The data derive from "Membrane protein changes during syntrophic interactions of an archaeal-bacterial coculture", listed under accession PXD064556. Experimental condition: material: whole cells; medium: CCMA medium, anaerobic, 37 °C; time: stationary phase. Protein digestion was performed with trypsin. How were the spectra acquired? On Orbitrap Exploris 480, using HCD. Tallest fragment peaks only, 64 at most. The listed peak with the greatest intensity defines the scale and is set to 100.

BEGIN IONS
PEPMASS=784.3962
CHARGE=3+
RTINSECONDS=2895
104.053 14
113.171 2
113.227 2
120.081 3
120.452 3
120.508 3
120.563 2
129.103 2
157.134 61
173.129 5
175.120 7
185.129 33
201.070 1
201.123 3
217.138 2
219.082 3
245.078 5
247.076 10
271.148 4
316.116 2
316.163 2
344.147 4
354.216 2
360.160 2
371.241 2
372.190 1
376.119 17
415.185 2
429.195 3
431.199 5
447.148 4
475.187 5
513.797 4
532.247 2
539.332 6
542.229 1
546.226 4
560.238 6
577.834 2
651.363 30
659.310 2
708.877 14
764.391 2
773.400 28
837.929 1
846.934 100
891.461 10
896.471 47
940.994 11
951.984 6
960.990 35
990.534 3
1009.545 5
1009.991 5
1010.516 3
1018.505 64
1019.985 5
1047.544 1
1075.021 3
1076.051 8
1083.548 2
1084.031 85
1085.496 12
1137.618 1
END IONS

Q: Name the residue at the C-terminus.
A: Arginine, R.

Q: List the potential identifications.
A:
1. AIMDEVFEDFQSMRLPAPVR (99%)

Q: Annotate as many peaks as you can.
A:
m/z 175.120: y1+
m/z 371.241: y3+
m/z 539.332: y5+
m/z 513.797: y9++
m/z 577.834: y10++
m/z 651.363: y11++
m/z 708.877: y12++
m/z 773.400: y13++
m/z 846.934: y14++
m/z 896.471: y15++
m/z 960.990: y16++
m/z 1018.505: y17++
m/z 1084.031: y18++
m/z 185.129: b2+
m/z 431.199: b4+
m/z 560.238: b5+
m/z 659.310: b6+
m/z 354.216: y3-NH3+
m/z 1137.618: y10-NH3+
m/z 764.391: y13-H2O++
m/z 837.929: y14-H2O++
m/z 951.984: y16-H2O++
m/z 1009.991: y17-NH3++
m/z 1075.021: y18-H2O++
m/z 542.229: b5-H2O+
m/z 157.134: a2+
m/z 532.247: a5+
m/z 201.070: int SM-H2O
m/z 219.082: int SM
m/z 245.078: int DE
m/z 247.076: int MD
m/z 344.147: int DEV
m/z 360.160: int IMD
m/z 376.119: int MDE
m/z 475.187: int MDEV
m/z 104.053: imm. M
m/z 120.081: imm. F

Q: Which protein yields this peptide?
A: Sulfite reductase, dissimilatory-type subunit beta (dsvB, P45575, Nitratidesulfovibrio vulgaris), residues 164 to 183.